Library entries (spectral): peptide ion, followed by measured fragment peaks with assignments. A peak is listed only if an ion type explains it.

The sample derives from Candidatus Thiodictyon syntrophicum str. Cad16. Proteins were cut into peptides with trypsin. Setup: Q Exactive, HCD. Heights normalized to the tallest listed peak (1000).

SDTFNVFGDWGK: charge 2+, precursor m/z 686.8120
120.081   219 <imm. F>
129.103   126 <y1-H2O>
159.092   249 <imm. W>
186.124   196 <y2-H2O>
203.067   229 <b2>
204.135   175 <y2>
214.119   146 <int. NV>
286.104   522 <b3-H2O>
304.114   128 <b3>
320.124   129 <int. FGD>
390.214   477 <y3>
433.171   150 <b4-H2O>
562.263   282 <y5>
709.332   1000 <y6>
808.399   276 <y7>
922.444   747 <y8>
1069.511   185 <y9>
Match confidence: confident, 99%

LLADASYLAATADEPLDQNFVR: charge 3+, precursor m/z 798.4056
136.076   67 <imm. Y>
173.092   44 <int. AT>
175.119   162 <y1>
183.149   137 <int. PL-CO>
199.181   368 <a2>
211.144   43 <int. PL>
227.175   272 <b2>
245.077   57 <int. DE>
247.145   37 <int. FV>
258.108   33 <int. ADA>
274.186   47 <y2>
288.118   60 <int. TAD>
316.114   41 <int. ADE>
364.186   37 <int. SYL>
413.238   39 <b4>
494.763   480 <y8++>
535.299   75 <y4>
663.358   367 <y5>
716.362   51 <b7-H2O>
734.368   75 <b7>
778.385   305 <y6>
891.469   221 <y7>
988.521   1000 <y8>
1099.556   60 <y9-H2O>
1117.564   196 <y9>
1232.592   212 <y10>
1303.629   54 <y11>
1304.637   55 <y11 iso1>
1404.674   70 <y12>
Match confidence: confident, 99%